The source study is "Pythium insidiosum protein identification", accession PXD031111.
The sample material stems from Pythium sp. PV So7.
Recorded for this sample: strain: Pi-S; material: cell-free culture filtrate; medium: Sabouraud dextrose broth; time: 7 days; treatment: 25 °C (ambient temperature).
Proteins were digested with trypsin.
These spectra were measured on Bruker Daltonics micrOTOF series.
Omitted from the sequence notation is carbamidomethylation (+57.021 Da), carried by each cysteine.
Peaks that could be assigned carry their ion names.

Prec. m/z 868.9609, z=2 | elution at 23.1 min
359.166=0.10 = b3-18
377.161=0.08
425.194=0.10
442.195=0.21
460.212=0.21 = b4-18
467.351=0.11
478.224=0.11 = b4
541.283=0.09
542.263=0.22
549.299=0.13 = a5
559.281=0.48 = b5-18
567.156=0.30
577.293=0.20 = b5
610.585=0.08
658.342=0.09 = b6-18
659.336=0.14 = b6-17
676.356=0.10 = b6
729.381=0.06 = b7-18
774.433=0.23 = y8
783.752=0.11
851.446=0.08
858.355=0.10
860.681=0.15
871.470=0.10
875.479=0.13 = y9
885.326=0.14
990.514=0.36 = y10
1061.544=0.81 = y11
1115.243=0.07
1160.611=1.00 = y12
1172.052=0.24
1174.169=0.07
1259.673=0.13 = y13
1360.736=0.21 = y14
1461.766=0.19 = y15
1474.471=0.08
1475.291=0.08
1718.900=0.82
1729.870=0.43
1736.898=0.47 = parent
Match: QFTTVVADTGDIASIAK
P(correct): 0.99
Mods: none
Molecular formula: C76H125N19O27
Bonds covered: 8 of 16
Order not fixed by the main ion series: Q1-F2, G10-K17